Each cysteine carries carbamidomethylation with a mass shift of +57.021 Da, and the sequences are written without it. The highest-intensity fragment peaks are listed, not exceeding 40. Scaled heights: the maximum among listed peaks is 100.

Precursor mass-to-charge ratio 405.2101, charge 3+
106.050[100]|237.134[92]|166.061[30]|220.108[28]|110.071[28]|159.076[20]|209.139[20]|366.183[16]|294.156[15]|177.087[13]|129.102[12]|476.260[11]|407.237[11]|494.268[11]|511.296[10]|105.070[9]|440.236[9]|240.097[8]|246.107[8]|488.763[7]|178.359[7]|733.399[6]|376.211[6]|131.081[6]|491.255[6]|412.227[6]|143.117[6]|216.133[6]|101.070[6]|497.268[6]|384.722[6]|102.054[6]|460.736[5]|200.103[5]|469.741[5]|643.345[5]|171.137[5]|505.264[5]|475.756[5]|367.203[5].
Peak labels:
| m/z | ion |
|---|---|
| 106.050 | y1 |
| 177.087 | y2 |
| 460.736 | y9++ |
| 237.134 | b2 |
| 294.156 | b3 |
| 407.237 | b4 |
| 494.268 | b5 |
| 376.211 | b7++ |
| 440.236 | b8++ |
| 475.756 | b9++ |
| 159.076 | y2-H2O |
| 246.107 | y3-H2O |
| 476.260 | b5-H2O |
| 733.399 | b7-H2O |
| 367.203 | b7-H2O++ |
| 209.139 | a2 |
| 200.103 | int(QA) |
| 216.133 | int(SK) |
| 101.070 | immonium Q |
| 102.054 | immonium E |
| 110.071 | immonium H |
Likeliest peptide: VHGLSKEQASAS
Est. probability: 99%
Next best: none close
Precursor mass error: -1.1 ppm
Share of listed intensity explained: 68%
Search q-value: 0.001
Protein: Semenogelin-2 (SEMG2, Q02383)
Protein's organism: Homo sapiens
Neutral mass: 1212.608 Da
Specificity: one end was not made by the enzyme
Stretches of unproven order: V1-H2, K6-E7

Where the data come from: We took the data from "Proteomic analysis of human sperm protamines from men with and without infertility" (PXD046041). The material is from Homo sapiens. The sample: material: sperm; extract: acid-extracted protamines, gel bands of protamine 1 and 2. Cleaved with chymotrypsin. For these measurements the instrument was Orbitrap Fusion Lumos.